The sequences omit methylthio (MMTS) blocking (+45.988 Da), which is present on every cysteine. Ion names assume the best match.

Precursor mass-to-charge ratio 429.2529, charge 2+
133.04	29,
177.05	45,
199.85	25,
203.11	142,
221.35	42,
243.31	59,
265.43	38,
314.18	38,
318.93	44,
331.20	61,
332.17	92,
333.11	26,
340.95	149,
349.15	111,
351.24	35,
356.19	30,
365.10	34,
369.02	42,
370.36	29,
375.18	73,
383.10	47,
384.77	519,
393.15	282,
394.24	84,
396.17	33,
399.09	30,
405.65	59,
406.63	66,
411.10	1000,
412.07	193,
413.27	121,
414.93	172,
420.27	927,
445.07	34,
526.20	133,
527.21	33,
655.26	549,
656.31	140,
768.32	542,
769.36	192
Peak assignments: 203.11 (y_2+) | 332.17 (y_3+) | 445.07 (y_4+) | 526.20 (b_5+) | 655.26 (b_6+) | 768.32 (b_7+) | 314.18 (y_3-H2O+) | 420.27 (precursor-H2O++) | 527.21 (b_5+ M+1) | 656.31 (b_6+ M+1) | 769.36 (b_7+ M+1)
Rank 1: LALDIEIA - 50%; LALDLEIA - 50%
The I/L forms fit the peaks equally well.

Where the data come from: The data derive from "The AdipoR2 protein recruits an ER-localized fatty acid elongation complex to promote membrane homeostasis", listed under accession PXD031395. Species listed for the study: Caenorhabditis elegans and Homo sapiens. Sample conditions: material: whole worms; genotype: HA::PAQR-2 (endogenous tag); extract: anti-HA immunoprecipitate; method: Orbitrap Fusion, CID ion trap. The peptides come from proteins digested with trypsin. Fragmentation: CID. Expect fragment mass errors of up to 0.5 m/z.